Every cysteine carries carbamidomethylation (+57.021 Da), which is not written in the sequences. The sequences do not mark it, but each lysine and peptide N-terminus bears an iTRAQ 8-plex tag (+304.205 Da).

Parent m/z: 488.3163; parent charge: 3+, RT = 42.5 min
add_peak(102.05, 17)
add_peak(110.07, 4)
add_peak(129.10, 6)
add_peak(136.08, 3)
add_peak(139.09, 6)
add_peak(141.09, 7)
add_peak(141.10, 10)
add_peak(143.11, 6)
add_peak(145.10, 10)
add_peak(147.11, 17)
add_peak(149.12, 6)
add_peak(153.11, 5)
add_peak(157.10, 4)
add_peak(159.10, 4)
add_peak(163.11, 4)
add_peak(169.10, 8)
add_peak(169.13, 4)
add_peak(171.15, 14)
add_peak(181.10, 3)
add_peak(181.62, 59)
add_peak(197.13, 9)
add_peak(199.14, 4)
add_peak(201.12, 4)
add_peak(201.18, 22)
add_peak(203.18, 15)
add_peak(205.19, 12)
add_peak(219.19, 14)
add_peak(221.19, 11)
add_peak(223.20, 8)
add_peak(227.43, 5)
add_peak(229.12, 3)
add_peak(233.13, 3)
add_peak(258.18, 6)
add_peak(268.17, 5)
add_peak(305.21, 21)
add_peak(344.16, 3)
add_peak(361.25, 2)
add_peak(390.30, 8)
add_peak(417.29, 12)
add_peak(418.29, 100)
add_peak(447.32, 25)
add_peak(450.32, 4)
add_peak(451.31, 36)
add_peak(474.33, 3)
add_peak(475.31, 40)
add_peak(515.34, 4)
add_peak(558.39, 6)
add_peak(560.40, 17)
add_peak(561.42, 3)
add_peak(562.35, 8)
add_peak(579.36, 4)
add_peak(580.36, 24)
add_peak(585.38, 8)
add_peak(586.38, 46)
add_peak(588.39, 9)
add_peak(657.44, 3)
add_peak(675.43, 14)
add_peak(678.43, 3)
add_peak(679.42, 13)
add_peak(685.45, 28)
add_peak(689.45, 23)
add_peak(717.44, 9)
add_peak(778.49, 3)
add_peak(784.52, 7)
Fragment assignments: 451.31 (y1 +K), 580.36 (y2 +E), 679.42 (y3 +V), 778.49 (y4 +V), 418.29 (b1 +I), 515.34 (b2 +P), 586.38 (b3 +A), 685.45 (b4 +V), 784.52 (b5 +V), 562.35 (y2-18), 390.30 (a1), 558.39 (a3), 102.05 (immonium E)
Peptide call: IPAVVVEK - 99%
Modified residues: only the fixed ones
Chemical formula: C54[13C]14H119N15[15N]2O17
Monoisotopic mass: 1461.9380 Da
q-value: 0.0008
Precursor neutral mass: 1461.927 Da
Stretches of unproven order: none

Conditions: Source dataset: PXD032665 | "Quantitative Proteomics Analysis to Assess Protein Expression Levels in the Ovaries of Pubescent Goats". Biological source: Capra hircus. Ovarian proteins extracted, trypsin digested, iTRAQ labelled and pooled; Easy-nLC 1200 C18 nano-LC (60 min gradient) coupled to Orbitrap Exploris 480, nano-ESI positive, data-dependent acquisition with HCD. Experimental condition: strain: Anhui white goat; material: ovary; itraq mix: prepubertal and pubertal ovaries. Proteins were digested with trypsin.